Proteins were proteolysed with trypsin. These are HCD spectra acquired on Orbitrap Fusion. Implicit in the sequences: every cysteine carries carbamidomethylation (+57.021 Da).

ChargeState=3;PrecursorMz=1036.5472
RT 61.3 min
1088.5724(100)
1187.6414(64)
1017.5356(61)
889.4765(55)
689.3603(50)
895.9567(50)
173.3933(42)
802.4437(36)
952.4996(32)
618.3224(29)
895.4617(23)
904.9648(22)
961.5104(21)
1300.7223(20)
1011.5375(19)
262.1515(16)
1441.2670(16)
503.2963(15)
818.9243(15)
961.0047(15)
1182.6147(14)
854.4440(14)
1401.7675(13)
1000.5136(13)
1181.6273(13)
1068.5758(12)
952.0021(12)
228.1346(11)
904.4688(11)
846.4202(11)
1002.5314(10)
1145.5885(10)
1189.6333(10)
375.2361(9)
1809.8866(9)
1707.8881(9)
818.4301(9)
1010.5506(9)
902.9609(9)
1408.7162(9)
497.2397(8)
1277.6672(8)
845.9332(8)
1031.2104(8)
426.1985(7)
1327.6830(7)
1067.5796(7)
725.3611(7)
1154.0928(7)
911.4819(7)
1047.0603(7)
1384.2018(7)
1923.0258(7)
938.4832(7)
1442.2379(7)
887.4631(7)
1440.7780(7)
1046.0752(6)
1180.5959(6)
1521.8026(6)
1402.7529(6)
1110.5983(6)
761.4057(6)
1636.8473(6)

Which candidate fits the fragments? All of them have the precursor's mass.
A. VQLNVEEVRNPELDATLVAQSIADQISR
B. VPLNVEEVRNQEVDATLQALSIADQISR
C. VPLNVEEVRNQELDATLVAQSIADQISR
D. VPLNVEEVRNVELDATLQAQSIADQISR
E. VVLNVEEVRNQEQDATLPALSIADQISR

A, which is VQLNVEEVRNPELDATLVAQSIADQISR. Matched ions (b and y): 24 for A, 7 for B, 17 for C, 11 for D and 7 for E.

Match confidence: confident
Peaks accounted for:
* 1088.5724 = y10
* 1187.6414 = y11
* 1017.5356 = y9
* 889.4765 = y8
* 689.3603 = y6
* 895.9567 = b16-17^2+
* 802.4437 = y7
* 952.4996 = b17-17^2+
* 618.3224 = y5
* 895.4617 = b16-18^2+
* 904.9648 = b16^2+ isotope
* 961.5104 = b17^2+ isotope
* 1300.7223 = y12
* 262.1515 = y2
* 503.2963 = y4
* 818.9243 = b14^2+ isotope
* 961.0047 = b17^2+
* 1401.7675 = y13
* 1000.5136 = y9-17
* 1181.6273 = b10
* 952.0021 = b17-18^2+
* 228.1346 = b2
* 904.4688 = b16^2+
* 375.2361 = y3
* 818.4301 = b14^2+
* 1010.5506 = b18^2+
* 1277.6672 = y23^2+
* 1067.5796 = b9
* 911.4819 = b8
* 1384.2018 = y25^2+
* 1440.7780 = y26^2+
* 1046.0752 = b19^2+